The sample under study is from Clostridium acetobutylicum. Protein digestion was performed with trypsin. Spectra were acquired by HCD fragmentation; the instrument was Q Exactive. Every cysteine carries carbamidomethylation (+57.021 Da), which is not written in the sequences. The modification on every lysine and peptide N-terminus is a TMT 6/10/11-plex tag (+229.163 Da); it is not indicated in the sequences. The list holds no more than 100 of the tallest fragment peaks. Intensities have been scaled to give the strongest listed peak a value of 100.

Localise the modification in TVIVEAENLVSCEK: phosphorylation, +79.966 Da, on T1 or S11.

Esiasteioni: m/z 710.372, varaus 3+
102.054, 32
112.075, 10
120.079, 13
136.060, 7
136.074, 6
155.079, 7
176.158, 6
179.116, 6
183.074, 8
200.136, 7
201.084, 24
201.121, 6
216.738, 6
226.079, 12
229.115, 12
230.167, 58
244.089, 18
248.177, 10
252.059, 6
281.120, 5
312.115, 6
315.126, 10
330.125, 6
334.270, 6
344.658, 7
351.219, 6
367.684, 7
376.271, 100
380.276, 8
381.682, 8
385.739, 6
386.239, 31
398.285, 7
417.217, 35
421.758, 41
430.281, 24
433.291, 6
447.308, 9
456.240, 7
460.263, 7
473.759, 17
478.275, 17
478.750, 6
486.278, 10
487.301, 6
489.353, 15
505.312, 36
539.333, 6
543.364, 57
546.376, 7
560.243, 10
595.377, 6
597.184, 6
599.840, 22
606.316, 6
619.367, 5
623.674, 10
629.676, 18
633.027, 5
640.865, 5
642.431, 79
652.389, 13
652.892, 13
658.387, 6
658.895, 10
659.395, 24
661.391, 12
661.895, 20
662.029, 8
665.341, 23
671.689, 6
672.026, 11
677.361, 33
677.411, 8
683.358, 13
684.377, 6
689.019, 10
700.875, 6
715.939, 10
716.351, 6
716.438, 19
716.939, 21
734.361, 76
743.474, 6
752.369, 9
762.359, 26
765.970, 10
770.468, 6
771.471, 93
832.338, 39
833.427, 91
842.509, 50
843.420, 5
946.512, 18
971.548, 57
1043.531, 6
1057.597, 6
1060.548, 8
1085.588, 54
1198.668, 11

The site is S11, and the peptide is written TVIVEAENLVS[Phospho]CEK. Agreement with b4 at 642.431, b5 at 771.471 and b7 at 971.548 is found for S11 but not for T1.

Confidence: 99%
Peak labels: y1 376.271; b5 771.471; y5-H3PO4 833.427; b4 642.431; y4-H3PO4 734.361; whole tag 230.167; b7 971.548; b3 543.364; b8 1085.588; b6 842.509; y4 832.338; y2 505.312; y5-H3PO4++ 417.217; E immonium 102.054; b2 430.281; internal-EA 201.084; y3 665.341; y6-H3PO4 946.512; internal-EN 244.089; y6-H3PO4++ 473.759; internal-EN-H2O 226.079; internal-VE 229.115; b9 1198.668; internal-AEN 315.126; internal-EA-H2O 183.074; y7-H3PO4 1060.548; internal-ENLV 456.240; y4-H3PO4++ 367.684; y2-H2O 487.301; internal-EAE-H2O 312.115; a8 1057.597; internal-VE-CO 201.121; a5 743.474; internal-EAE 330.125